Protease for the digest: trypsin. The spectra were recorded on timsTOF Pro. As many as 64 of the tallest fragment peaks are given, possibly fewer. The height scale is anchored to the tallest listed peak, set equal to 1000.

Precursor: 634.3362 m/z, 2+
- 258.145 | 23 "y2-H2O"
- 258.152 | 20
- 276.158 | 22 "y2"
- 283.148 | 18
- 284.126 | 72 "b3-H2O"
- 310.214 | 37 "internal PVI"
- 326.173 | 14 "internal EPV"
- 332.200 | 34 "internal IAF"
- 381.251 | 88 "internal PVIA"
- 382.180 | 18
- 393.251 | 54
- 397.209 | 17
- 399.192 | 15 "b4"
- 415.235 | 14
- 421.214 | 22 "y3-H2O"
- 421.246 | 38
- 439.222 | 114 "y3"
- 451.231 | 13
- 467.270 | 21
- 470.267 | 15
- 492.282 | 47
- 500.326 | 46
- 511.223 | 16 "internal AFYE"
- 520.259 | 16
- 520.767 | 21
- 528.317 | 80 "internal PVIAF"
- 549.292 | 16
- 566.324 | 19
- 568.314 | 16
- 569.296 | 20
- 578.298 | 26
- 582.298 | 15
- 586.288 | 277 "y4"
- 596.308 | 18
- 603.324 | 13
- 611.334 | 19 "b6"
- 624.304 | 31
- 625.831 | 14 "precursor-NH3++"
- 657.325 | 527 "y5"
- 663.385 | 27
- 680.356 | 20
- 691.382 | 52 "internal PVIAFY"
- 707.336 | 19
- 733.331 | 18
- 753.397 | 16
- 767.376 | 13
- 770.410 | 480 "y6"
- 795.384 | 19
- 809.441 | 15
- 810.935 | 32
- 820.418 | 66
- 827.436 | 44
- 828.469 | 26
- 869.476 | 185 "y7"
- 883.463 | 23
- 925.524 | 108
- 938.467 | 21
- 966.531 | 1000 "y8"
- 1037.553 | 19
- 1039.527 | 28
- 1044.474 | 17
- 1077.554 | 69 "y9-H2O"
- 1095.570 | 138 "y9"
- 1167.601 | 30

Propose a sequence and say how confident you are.
  ATEPVIAFYEK (99%)

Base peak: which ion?
m/z 966.531: y8, the last 8 residues (PVIAFYEK), charge 1+.

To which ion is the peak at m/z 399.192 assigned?
For m/z 399.192, the assignment is b4: the first 4 residues (ATEP), charge 1+.

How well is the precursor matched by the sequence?
The mass error is +6.5 ppm, as the calculated m/z is 634.3321.